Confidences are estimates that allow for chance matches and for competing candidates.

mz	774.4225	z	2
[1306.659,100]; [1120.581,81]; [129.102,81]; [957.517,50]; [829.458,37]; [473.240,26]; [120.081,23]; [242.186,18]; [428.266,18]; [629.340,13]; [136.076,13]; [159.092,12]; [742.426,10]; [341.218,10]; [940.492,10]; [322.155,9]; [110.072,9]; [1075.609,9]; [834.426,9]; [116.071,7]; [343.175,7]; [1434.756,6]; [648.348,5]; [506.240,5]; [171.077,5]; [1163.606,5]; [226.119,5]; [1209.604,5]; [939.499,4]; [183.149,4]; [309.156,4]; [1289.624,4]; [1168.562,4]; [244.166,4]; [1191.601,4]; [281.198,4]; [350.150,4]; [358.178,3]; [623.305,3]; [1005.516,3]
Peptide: LKWYQSIRPPYP (prob. 0.99)
Modifications: none | Bond coverage: 9 of 11 | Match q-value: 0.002 | Observed mass: 1546.830 Da | Stretches of unproven order: P9-Y11
What each peak is:
ion	m/z
y10+	1306.659
y9+	1120.581
y8+	957.517
y7+	829.458
y4+	473.240
b2+	242.186
b3+	428.266
y5+	629.340
Y immonium	136.076
W immonium	159.092
y6+	742.426
y8-NH3+	940.492
internal WY-CO	322.155
b8+	1075.609
y1+	116.071
y11+	1434.756
y8-H2O+	939.499
y10-NH3+	1289.624
internal WY	350.150
y3-H2O+	358.178

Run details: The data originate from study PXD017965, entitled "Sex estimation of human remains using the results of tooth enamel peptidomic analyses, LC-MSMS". Species of origin: Homo sapiens. The study tests whether LC-MS/MS peptidomics of tooth enamel can estimate the sex of human remains by detecting X- and Y-chromosome amelogenin peptides. Teeth from 23 individuals of different archaeological age, preservation state and tooth generation (deciduous and permanent) were acid-etched and analysed. Two teeth were etched three times in succession; the others were etched once. Measurement was carried out with no protease digestion. MS/MS acquired on Q Exactive.